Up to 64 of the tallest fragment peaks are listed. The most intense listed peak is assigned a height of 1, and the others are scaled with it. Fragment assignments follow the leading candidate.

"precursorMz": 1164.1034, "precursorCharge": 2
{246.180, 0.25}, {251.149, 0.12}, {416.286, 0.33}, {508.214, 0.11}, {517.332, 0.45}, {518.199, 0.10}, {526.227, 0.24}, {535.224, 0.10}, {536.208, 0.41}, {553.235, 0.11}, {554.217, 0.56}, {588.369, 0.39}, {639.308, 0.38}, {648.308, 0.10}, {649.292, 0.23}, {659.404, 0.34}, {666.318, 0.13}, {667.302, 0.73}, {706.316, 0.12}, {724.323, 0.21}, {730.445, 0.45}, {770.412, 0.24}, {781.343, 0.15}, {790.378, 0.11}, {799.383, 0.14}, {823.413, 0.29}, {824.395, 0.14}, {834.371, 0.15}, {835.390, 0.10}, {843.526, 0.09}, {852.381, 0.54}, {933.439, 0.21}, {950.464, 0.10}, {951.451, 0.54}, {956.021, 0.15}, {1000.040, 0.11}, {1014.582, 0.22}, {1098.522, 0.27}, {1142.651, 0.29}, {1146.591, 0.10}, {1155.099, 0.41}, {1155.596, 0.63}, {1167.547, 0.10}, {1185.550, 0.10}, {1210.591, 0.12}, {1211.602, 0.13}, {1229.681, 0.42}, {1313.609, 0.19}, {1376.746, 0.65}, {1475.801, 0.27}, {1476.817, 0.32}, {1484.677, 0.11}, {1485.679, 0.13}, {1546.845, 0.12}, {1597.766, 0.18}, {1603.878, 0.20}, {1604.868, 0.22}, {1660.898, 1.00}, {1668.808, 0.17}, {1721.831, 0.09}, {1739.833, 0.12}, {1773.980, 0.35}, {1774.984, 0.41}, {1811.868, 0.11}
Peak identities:
mz,ion
246.180,y2+
251.149,int HL
416.286,y4+
517.332,y5+
526.227,a5+
536.208,b5-H2O+
554.217,b5+
588.369,y6+
639.308,a6+
648.308,b14-H2O++
649.292,b6-H2O+
659.404,y7+
667.302,b6+
706.316,b7-H2O+
724.323,b7+
730.445,y8+
781.343,b8+
790.378,b17-H2O++
799.383,b17++
834.371,b9-H2O+
843.526,y9+
852.381,b9+
933.439,b10-H2O+
951.451,b10+
956.021,y21++
1014.582,y11+
1098.522,b11+
1142.651,y13+
1155.099,precursor-H2O++
1155.596,precursor-NH3++
1167.547,b12-H2O+
1185.550,b12+
1229.681,y14+
1313.609,b14+
1376.746,y15+
1475.801,y16+
1476.817,y16+ iso1
1484.677,b16+
1485.679,b16+ iso1
1546.845,y17+
1597.766,b17+
1603.878,y18+
1660.898,y19+
1668.808,b18+
1721.831,b19-H2O+
1739.833,b19+
1773.980,y20+
1774.984,y20+ iso1
Best hit: EQ(deam)ASHLGGAVFSGAGNIAAATGLVK [95%]
PTMs: deamidation on Q2; Chemical formula: C101H163N29O34; Explained intensity: 86%; Backbone bonds with an ion: 17 of 24; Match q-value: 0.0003; Neutral mass: 2326.192 Da; Order not fixed by the main ion series: E1-S4, G13-A14, G15-N16, G22-L23, V24-K25

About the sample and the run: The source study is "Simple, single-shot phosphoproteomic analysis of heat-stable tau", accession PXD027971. Species in the dataset: Macaca mulatta and Rattus norvegicus. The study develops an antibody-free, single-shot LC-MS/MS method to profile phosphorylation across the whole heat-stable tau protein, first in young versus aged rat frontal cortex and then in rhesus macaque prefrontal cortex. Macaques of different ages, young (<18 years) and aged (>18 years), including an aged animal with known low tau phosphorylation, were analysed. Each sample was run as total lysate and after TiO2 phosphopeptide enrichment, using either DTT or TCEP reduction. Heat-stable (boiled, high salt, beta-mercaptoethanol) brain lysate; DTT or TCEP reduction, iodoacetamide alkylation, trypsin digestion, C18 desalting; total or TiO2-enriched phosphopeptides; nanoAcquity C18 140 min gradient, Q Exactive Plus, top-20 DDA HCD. Experimental condition: material: dorsolateral prefrontal cortex; time: 15.5 years of age; age group: young; extract: heat-stable fraction, total lysate (unenriched). Enzyme: trypsin.